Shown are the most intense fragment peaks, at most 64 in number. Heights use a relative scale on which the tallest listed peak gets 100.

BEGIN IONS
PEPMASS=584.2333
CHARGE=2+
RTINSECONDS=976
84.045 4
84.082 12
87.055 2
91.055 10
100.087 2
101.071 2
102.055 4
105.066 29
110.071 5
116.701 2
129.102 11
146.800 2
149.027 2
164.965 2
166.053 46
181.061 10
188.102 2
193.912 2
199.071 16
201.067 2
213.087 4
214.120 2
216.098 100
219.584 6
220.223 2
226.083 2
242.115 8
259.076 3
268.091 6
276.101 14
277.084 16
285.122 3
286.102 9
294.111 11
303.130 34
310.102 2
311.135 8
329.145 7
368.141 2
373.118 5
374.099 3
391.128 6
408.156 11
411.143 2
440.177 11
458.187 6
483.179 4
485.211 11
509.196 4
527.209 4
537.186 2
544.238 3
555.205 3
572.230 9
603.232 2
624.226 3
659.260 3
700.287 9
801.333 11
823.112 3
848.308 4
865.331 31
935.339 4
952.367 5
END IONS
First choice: SQSPGSSENQM(ox), probability 99%
Modifications: oxidation on M11
Calculated monoisotopic mass: 1166.4510 Da
Precursor error: +0.9 ppm
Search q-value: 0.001
Protein match: Transforming acidic coiled-coil-containing protein 3 (TACC3, Q9Y6A5)
Protein positions: 158-168
Species: Homo sapiens
Matched peaks: 216.10 [b2], 166.05 [y1], 303.13 [b3], 865.33 [y8], 277.08 [y2-NH3], 199.07 [b2-NH3], 276.10 [y2-H2O], 801.33 [y8-CH4SO], 440.18 [b5-NH3], 294.11 [y2], 408.16 [y3], 572.23 [internal PGSSEN], 286.10 [b3-NH3], 242.12 [internal SPG], 329.15 [internal SPGS], 391.13 [y3-NH3], 458.19 [internal PGSSE], 952.37 [y9], 527.21 [b6-NH3], 102.06 [Imm-E], 848.31 [y8-NH3], 935.34 [y9-NH3], 84.05 [Imm-E-H2O], 544.24 [b6], 624.23 [y5], 285.12 [b3-H2O], 188.10 [a2], 101.07 [Imm-Q], 87.06 [Imm-N]

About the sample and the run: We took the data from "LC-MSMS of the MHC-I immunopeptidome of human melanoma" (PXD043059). The sample comes from Homo sapiens. The analysis was done without digesting the sample with a protease. The data come from orbitrap.